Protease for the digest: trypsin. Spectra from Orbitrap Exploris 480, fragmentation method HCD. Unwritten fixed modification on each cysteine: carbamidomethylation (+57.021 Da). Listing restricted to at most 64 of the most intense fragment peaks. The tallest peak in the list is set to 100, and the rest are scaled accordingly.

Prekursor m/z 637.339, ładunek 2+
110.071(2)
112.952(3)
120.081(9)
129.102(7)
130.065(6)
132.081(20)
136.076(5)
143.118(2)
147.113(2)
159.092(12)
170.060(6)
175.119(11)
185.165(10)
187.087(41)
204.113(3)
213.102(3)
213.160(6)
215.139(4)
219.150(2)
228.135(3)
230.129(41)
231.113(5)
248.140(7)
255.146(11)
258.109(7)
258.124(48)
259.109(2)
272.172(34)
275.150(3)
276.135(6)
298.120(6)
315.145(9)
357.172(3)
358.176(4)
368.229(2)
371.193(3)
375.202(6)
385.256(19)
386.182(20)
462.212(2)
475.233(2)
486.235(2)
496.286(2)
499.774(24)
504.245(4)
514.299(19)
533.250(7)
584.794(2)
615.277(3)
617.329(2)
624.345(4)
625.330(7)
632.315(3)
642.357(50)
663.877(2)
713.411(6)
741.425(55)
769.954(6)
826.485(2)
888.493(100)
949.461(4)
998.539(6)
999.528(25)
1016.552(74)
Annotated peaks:
* 175.119 = y1
* 272.172 = y2
* 385.256 = y3
* 514.299 = y4
* 642.357 = y5
* 741.425 = y6
* 888.493 = y7
* 1016.552 = y8
* 258.124 = b2
* 386.182 = b3
* 533.250 = b4
* 632.315 = b5
* 255.146 = y2-NH3
* 368.229 = y3-NH3
* 496.286 = y4-H2O
* 624.345 = y5-H2O
* 625.330 = y5-NH3
* 998.539 = y8-H2O
* 999.528 = y8-NH3
* 499.774 = y8-H2O++
* 230.129 = a2
* 228.135 = internal VQ
* 248.140 = internal QF-CO
* 258.109 = internal QE
* 276.135 = internal QF
* 315.145 = internal WQ
* 371.193 = internal QEL
* 375.202 = internal QFV
* 462.212 = internal WQF
* 504.245 = internal FVQE
* 120.081 = F immonium
* 159.092 = W immonium
Rank 1: AWQFVQELPR, firm, 99%
Monoisotopic mass: 1272.6615 Da | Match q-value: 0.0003 | Observed mass: 1272.663 Da